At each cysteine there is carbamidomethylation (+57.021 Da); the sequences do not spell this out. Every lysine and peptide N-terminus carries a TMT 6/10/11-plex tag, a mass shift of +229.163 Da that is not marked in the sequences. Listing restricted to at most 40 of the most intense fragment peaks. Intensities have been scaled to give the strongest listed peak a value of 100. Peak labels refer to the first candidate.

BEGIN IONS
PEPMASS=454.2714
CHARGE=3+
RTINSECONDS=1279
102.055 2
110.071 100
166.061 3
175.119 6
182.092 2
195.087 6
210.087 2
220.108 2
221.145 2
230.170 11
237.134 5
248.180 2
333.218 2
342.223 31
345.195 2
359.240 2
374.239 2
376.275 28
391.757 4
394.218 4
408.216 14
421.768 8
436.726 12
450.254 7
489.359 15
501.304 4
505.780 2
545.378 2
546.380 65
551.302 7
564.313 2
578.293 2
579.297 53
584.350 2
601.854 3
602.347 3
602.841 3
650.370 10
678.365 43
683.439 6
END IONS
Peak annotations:
- y1 +K, 376.275
- y2 +I, 489.359
- y3 +G, 546.380
- y4 +H, 683.439
- y4 2+, 342.223
- y5 2+ +V, 391.757
- b2 +GY, 450.254
- b3 +E, 579.297
- b4 +V, 678.365
- b5 2+ +H, 408.216
- b6 2+ +G, 436.726
- a3, 551.302
- a4, 650.370
- internal-HG, 195.087
- internal-VH, 237.134
- imm(E), 102.055
- imm(H), 110.071
- tag ion, 230.170
Ranking:
1. GYEVHGIK - favoured, 65%
2. GYEVHGLK - outside chance, 35%
The sequence fits with Ile and with Leu.
Observed mass: 1359.792 Da

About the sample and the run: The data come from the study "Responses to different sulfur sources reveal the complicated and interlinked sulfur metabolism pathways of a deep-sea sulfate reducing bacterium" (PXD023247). organism=Oceanidesulfovibrio marinus. A sulfate-reducing bacterium isolated from deep-sea cold seep sediment was grown in sulfate-reducing medium with different added sulfur sources (sulfate, thiosulfate, sulfite, sulfide) or incubated in situ at a cold seep versus the laboratory, and its proteome was compared by TMT-labelled quantitative proteomics. The runs are high-pH reverse-phase fractions of a pooled TMT-labelled peptide mixture. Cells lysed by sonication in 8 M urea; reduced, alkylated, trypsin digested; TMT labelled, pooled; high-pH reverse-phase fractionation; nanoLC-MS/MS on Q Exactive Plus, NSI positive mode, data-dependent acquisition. Sample conditions: run type: fraction series; strain: CS1; material: cells. Enzymatic digestion was performed using trypsin. Instrument = Q Exactive Plus; fragmentation = HCD.